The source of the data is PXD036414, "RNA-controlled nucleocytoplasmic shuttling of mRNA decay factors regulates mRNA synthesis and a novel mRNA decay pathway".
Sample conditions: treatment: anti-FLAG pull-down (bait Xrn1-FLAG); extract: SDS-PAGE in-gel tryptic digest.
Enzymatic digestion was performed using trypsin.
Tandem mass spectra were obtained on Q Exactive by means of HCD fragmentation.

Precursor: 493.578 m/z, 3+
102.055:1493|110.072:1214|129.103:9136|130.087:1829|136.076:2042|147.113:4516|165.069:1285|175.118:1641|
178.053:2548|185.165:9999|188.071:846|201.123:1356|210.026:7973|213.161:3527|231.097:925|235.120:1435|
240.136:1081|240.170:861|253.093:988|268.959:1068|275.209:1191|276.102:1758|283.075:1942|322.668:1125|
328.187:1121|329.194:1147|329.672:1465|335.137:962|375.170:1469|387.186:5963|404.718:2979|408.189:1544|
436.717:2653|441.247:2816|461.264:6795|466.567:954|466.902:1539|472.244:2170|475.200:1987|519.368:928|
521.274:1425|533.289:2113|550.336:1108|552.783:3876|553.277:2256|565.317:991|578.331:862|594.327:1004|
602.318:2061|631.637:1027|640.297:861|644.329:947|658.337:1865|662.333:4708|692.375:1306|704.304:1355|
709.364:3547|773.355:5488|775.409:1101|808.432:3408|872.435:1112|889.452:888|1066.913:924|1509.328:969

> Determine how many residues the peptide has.
The peptide has 12 residues.

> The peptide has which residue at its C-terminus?
Lysine [K].

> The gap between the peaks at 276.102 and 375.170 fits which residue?
A residue mass of 99.068, that of valine (V), matches the observed gap of 99.068.

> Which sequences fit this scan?
#1 M(+15.99)QVSQNLEEEKK: 99%

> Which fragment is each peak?
129.103 (y1-H2O) | 387.186 (int EEK) | 662.333 (y5) | 147.113 (y1) | 552.783 (y9²⁺) | 436.717 (y7-NH3²⁺) | 472.244 (p-CH4SO³⁺) | 533.289 (y4) | 602.318 (y10²⁺) | 130.087 (y1-NH3) | 276.102 (b2) | 102.055 (imm E) | 375.170 (b3) | 704.304 (b6) | 275.209 (y2) | 322.668 (y5-H2O²⁺) | 872.435 (y7-NH3) | 775.409 (y6) | 644.329 (y5-H2O) | 889.452 (y7)

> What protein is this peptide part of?
Chitin biosynthesis protein CHS5 (CHS5, Q12114), residues 47 to 58.

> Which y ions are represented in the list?
y1, y2, y4, y5, y6, y7, y9 and y10.

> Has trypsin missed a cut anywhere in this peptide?
1 missed: after K11.

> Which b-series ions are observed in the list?
b2, b3 and b6.